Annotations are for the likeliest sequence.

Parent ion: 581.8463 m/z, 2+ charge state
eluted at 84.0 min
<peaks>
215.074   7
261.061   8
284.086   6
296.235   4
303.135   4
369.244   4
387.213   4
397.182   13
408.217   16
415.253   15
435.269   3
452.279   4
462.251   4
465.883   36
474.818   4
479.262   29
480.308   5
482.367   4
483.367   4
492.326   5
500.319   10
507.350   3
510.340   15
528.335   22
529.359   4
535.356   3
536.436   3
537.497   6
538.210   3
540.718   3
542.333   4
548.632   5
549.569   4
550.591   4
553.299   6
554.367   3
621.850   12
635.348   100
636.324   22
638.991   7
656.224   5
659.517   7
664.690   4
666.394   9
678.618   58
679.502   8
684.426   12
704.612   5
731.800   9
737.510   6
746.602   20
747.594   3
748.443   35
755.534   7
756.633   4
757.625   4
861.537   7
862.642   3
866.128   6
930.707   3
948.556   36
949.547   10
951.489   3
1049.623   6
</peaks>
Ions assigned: 408.217 y3 +FNK, 479.262 y4 +A, 635.348 y6 +GV, 748.443 y7 +L, 861.537 y8 +L, 948.556 y9 +S, 1049.623 y10 +T, 415.253 b4, 528.335 b5 +L, 684.426 b7 +GV, 462.251 y4-17, 510.340 b5-18, 666.394 b7-18, 949.547 y9 iso1
Candidates, best first:
#1 ITSLLGVAFNK, probability 99%
Calculated mass: 1161.6758 Da; Mass error: +2.0 ppm; Matched intensity: 46%; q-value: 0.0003; Source protein: Metallophosphoesterase (mhp449, Q600K6); Protein's organism: Mesomycoplasma hyopneumoniae; Observed mass: 1161.678 Da

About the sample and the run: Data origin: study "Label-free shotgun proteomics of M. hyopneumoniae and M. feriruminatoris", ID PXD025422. Species listed for the study: Mesomycoplasma hyopneumoniae 232 and Mycoplasma feriruminatoris. Sample conditions: strain: 232; material: cells; medium: Hayflick medium without glucose with 0.5% sodium pyruvate; time: 48 h growth. For digestion, trypsin was used. Fragmentation by CID; spectra measured on LTQ Orbitrap Velos.